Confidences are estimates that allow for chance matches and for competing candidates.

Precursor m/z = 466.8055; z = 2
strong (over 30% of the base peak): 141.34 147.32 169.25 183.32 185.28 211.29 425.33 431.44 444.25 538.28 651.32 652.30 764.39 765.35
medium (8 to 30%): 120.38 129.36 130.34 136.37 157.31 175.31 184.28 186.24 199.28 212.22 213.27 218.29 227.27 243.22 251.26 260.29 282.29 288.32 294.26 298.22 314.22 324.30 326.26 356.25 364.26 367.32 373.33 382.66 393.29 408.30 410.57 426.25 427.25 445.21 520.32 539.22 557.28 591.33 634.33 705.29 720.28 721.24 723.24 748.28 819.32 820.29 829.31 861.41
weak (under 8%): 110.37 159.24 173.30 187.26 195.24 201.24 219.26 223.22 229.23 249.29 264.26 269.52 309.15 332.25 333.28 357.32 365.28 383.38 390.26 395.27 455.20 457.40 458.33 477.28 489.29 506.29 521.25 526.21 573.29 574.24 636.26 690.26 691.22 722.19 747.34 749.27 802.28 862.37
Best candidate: APLLLHIR (0.99)
Modifications: none | Elemental formula: C44H77N13O9 | Precursor mass error: -0.3 ppm
Peak assignments:
175.31	y1
288.32	y2
425.33	y3
538.28	y4
651.32	y5
326.26	y5^2
764.39	y6
431.44	y7^2
169.25	b2
282.29	b3
395.27	b4
408.30	y3-NH3
264.26	b3-H2O
141.34	a2
426.25	y3 iso1
539.22	y4 iso1
652.30	y5 iso1
765.35	y6 iso1

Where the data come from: The study's record names Drosophila melanogaster and Homo sapiens. Sample conditions: strain: S2. The protein sample was treated with trypsin for digestion. Instrument | Orbitrap Fusion. MS2 resolution: low (0.5 m/z tolerance).